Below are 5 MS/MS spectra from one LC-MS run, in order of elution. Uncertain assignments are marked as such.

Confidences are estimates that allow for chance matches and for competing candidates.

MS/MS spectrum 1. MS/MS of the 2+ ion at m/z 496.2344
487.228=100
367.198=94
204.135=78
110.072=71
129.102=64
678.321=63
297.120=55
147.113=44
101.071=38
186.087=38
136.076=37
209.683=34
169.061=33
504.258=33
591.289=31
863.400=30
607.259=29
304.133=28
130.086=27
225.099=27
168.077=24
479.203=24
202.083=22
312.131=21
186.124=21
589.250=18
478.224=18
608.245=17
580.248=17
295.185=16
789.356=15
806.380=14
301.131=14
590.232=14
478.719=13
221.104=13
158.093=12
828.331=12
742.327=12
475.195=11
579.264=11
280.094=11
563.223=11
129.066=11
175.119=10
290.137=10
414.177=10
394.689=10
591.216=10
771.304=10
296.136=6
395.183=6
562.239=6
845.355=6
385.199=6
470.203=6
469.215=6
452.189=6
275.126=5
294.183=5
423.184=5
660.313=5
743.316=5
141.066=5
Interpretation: QGQSSHYGK
Confidence: 0.99
Formula: C41H62N14O15
Neutral mass: 990.454 Da
Order not shown by the fragments: none
Fragment assignments:
  147.11 y1
  204.14 y2
  367.20 y3
  504.26 y4
  591.29 y5
  678.32 y6
  806.38 y7
  863.40 y8
  186.09 b2
  845.36 b8
  423.18 b8++
  129.10 y1-H2O
  130.09 y1-NH3
  186.12 y2-H2O
  660.31 y6-H2O
  789.36 y7-NH3
  394.69 y7-H2O++
  395.18 y7-NH3++
  168.08 b2-H2O
  169.06 b2-NH3
  296.14 b3-H2O
  297.12 b3-NH3
  470.20 b5-H2O
  607.26 b6-H2O
  608.25 b6-NH3
  304.13 b6-H2O++
  771.30 b7-NH3
  828.33 b8-NH3
  414.18 b8-H2O++
  101.07 a1
  158.09 a2
  487.23 parent-H2O++
  225.10 int(SH)
  301.13 int(HY)
  312.13 int(SSH)
  475.20 int(SSHY)
  110.07 H immonium
  136.08 Y immonium

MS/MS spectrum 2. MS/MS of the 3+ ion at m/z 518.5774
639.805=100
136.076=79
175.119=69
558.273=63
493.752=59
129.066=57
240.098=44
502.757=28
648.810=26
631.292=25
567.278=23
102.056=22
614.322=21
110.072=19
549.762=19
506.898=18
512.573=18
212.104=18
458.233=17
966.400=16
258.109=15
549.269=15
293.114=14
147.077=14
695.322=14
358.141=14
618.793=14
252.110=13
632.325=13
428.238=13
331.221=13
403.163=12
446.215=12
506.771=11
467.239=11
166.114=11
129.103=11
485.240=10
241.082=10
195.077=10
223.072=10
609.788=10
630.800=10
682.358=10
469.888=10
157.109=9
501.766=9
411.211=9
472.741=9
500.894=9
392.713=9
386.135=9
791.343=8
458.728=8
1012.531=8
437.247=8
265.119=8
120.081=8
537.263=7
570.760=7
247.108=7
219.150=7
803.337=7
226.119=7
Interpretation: EQYEAMAERN(+0.98)RR
Confidence: 0.99
Formula: C62H100N22O23S
Neutral mass: 1552.710 Da
Order not shown by the fragments: E1-Q2, M6-N10
Fragment assignments:
  175.12 y1
  331.22 y2
  166.11 y2++
  467.24 y7++
  502.76 y8++
  567.28 y9++
  648.81 y10++
  258.11 b2
  157.11 y1-H2O
  428.24 y3-H2O
  392.71 y6-H2O++
  458.23 y7-H2O++
  458.73 y7-NH3++
  493.75 y8-H2O++
  558.27 y9-H2O++
  639.81 y10-H2O++
  240.10 b2-H2O
  241.08 b2-NH3
  403.16 b3-H2O
  102.06 a1
  512.57 parent-H2O+++
  265.12 int(YE-CO)
  293.11 int(YE)
  136.08 Y immonium

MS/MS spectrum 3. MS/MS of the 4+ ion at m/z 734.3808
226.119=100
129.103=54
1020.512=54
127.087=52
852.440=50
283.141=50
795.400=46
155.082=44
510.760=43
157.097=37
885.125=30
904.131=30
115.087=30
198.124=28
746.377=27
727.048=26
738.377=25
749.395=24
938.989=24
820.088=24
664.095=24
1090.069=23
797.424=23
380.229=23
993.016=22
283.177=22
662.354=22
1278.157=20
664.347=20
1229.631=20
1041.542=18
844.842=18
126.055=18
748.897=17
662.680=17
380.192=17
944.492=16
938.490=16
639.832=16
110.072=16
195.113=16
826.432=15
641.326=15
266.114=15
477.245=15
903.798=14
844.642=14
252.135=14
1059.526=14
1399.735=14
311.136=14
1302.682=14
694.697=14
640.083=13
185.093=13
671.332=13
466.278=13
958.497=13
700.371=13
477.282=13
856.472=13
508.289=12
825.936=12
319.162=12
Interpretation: PQGPPPQGGN(+0.98)KPQGPPPPGKPQGPPPQGDK
Confidence: 0.50
Next best: PQGPPPQ(+0.98)GGNKPQGPPPPGKPQGPPPQGDK (0.40)
The site of the modification is ambiguous.
Neutral mass: 2933.494 Da
Fragment assignments (best match):
  319.16 y3
  641.33 y6
  738.38 y7
  795.40 y8
  1020.51 y10
  510.76 y10++
  1302.68 y13
  1399.74 y14
  700.37 y14++
  748.90 y15++
  797.42 y16++
  825.94 y17++
  938.49 y19++
  1229.63 y25++
  820.09 y25+++
  1278.16 y26++
  852.44 y26+++
  903.80 y28+++
  226.12 b2
  283.14 b3
  380.19 b4
  477.25 b5
  1059.53 b11
  671.33 b14++
  129.10 y1-H2O
  266.11 b3-NH3
  198.12 a2
  127.09 int(GP-CO)
  155.08 int(GP)
  195.11 int(PP)
  252.14 int(GPP)
  283.18 int(PGK)
  380.23 int(PPGK)
  477.28 int(PPPGK)
  508.29 int(PGKPQ)
  749.40 y15++ isotope
  826.43 y17++ isotope
  904.13 y28+++ isotope
  938.99 y19++ isotope

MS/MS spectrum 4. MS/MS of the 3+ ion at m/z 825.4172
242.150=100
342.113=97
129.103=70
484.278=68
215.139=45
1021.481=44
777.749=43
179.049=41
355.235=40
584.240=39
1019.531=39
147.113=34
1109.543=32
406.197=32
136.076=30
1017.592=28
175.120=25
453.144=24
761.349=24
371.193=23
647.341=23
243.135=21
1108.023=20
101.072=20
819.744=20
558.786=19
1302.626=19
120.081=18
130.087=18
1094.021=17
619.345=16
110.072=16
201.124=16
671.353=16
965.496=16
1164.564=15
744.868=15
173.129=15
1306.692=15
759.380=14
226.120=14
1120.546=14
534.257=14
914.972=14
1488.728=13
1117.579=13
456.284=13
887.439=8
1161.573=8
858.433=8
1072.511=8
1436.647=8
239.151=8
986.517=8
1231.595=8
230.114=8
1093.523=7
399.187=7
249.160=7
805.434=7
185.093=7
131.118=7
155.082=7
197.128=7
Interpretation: KQC(+57.02)QTLQVSVADAEQRGEN(+0.98)ALK
Confidence: 0.50
Next best: KQC(+57.02)QTLQVSVADAEQ(+0.98)RGENALK (0.50)
The site of the modification is ambiguous.
Neutral mass: 2473.230 Da
Fragment assignments (best match):
  147.11 y1
  558.79 y10++
  1231.60 y11
  1302.63 y12
  1488.73 y14
  744.87 y14++
  858.43 y16++
  914.97 y17++
  965.50 y18++
  1109.54 y20++
  759.38 b6
  887.44 b7
  986.52 b8
  1072.51 b19++
  1108.02 b20++
  1164.56 b21++
  129.10 y1-H2O
  130.09 y1-NH3
  239.15 b2-H2O
  371.19 b6-H2O++
  819.74 parent-NH3+++
  101.07 Q immonium

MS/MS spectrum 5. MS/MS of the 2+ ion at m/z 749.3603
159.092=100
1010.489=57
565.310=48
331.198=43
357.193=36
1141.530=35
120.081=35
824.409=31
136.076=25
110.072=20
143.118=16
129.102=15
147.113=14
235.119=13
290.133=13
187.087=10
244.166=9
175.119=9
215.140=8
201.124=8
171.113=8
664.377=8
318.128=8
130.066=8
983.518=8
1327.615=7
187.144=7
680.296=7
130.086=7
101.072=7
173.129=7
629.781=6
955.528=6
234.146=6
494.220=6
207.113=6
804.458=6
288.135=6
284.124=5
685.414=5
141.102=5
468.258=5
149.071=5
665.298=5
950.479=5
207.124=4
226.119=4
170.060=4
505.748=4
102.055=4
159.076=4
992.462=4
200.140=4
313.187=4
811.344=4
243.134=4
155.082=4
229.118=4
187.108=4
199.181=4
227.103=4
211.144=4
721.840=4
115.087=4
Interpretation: GIWMWC(+57.02)VPHPSK
Confidence: 0.99
Formula: C70H100N18O15S2
Neutral mass: 1496.706 Da
Order not shown by the fragments: G1-I2
Fragment assignments:
  147.11 y1
  234.15 y2
  331.20 y3
  468.26 y4
  565.31 y5
  664.38 y6
  824.41 y7
  1010.49 y8
  505.75 y8++
  1141.53 y9
  1327.62 y10
  171.11 b2
  357.19 b3
  129.10 y1-H2O
  130.09 y1-NH3
  313.19 y3-H2O
  143.12 a2
  207.12 int(PH-CO)
  235.12 int(PH)
  290.13 int(WM-CO)
  318.13 int(WM)
  494.22 int(C(+57.02)VPH)
  110.07 H immonium
  159.09 W immonium

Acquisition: The specimen is from Homo sapiens. Experimental condition: material: stimulated saliva; extract: LysC and trypsin digest; method: nano-LC C18 reversed phase, Q Exactive HF, top12 DDA HCD. Proteins were digested with trypsin. The technique used to fragment the peptides was HCD.